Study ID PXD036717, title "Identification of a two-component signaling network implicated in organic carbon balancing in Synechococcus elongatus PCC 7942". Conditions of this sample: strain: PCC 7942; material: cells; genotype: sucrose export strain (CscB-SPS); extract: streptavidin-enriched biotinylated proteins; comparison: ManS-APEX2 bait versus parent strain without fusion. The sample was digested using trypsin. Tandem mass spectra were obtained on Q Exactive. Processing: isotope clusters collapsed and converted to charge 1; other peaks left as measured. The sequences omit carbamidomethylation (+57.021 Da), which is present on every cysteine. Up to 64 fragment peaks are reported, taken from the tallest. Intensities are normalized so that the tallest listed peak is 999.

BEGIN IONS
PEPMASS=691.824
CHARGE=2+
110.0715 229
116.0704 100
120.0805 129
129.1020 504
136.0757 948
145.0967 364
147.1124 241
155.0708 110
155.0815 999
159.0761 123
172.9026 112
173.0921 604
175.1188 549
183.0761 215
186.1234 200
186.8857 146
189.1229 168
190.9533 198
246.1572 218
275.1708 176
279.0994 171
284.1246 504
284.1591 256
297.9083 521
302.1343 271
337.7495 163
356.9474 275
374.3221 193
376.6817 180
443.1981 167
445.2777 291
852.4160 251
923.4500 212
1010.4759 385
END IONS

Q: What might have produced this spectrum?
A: ATEASADYQ(deam)GLQK
How sure: highly likely, 95%
Competing matches: none

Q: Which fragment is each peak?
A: 155.0815 is b_2-H2O+, 136.0757 is Imm-Y, 173.0921 is b_2+, 129.1020 is y_1-H2O+, 284.1246 is b_3-H2O+, 1010.4759 is y_9+, 145.0967 is a_2+, 445.2777 is y_4+, 302.1343 is b_3+, 852.4160 is y_7+, 147.1124 is y_1+, 923.4500 is y_8+, 275.1708 is y_2+, 279.0994 is int. DY, 159.0761 is int. AS